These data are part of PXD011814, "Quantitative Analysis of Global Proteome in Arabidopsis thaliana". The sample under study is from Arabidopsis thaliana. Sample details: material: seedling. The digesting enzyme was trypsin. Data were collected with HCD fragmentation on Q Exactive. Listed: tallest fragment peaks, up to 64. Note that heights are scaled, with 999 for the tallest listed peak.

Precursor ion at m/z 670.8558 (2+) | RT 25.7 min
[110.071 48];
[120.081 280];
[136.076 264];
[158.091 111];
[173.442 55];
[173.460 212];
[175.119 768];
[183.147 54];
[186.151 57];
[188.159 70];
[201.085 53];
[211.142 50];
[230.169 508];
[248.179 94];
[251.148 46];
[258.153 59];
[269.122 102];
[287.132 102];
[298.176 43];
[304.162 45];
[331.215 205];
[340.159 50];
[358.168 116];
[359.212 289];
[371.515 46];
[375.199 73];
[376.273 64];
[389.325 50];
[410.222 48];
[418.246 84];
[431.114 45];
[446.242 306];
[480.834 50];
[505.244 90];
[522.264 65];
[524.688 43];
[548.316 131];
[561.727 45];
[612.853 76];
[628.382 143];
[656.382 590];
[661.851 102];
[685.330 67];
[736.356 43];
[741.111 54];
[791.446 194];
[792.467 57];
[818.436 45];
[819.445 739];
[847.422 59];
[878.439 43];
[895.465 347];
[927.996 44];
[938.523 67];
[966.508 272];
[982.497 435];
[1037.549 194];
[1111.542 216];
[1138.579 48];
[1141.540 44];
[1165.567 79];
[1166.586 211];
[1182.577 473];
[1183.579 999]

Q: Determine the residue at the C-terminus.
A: R, arginine.

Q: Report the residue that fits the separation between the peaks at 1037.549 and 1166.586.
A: A difference of 129.037 is observed; it matches glutamate (E), residue mass 129.043.

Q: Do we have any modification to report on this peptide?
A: Yes, modified as follows: a TMT 6/10/11-plex tag on the N-terminus.

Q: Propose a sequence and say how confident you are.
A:
- [+229.1629]-ESPLYFAER [secure]

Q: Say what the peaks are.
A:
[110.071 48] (unassigned);
[120.081 280] (F immonium);
[136.076 264] (Y immonium);
[158.091 111] (y1-17);
[173.442 55] (unassigned);
[173.460 212] (unassigned);
[175.119 768] (y1);
[183.147 54] (internal-PL-28);
[186.151 57] (unassigned);
[188.159 70] (unassigned);
[201.085 53] (internal-AE);
[211.142 50] (internal-PL);
[230.169 508] (cleaved tag);
[248.179 94] (unassigned);
[251.148 46] (unassigned);
[258.153 59] (unassigned);
[269.122 102] (unassigned);
[287.132 102] (y2-17);
[298.176 43] (internal-SPL);
[304.162 45] (y2);
[331.215 205] (a1);
[340.159 50] (unassigned);
[358.168 116] (y3-17);
[359.212 289] (b1);
[371.515 46] (unassigned);
[375.199 73] (y3);
[376.273 64] (unassigned);
[389.325 50] (unassigned);
[410.222 48] (unassigned);
[418.246 84] (a2);
[431.114 45] (unassigned);
[446.242 306] (b2);
[480.834 50] (unassigned);
[505.244 90] (y4-17);
[522.264 65] (y4);
[524.688 43] (unassigned);
[548.316 131] (unassigned);
[561.727 45] (unassigned);
[612.853 76] (unassigned);
[628.382 143] (a4);
[656.382 590] (b4);
[661.851 102] (prec-18^2);
[685.330 67] (y5);
[736.356 43] (unassigned);
[741.111 54] (unassigned);
[791.446 194] (a5);
[792.467 57] (unassigned);
[818.436 45] (unassigned);
[819.445 739] (b5);
[847.422 59] (unassigned);
[878.439 43] (y7-17);
[895.465 347] (y7);
[927.996 44] (unassigned);
[938.523 67] (a6);
[966.508 272] (b6);
[982.497 435] (y8);
[1037.549 194] (b7);
[1111.542 216] (unassigned);
[1138.579 48] (unassigned);
[1141.540 44] (unassigned);
[1165.567 79] (unassigned);
[1166.586 211] (b8);
[1182.577 473] (unassigned);
[1183.579 999] (unassigned)

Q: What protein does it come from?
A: Tryptophan synthase beta chain 1, chloroplastic (TSB1, P14671), residues 128 to 136; number of other genes with the same peptide: 7.

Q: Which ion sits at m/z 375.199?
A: The ion y3 gives the peak at m/z 375.199; it corresponds to the last 3 residues (AER), charge 1+.

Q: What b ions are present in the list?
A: b1, b2, b4, b5, b6, b7 and b8.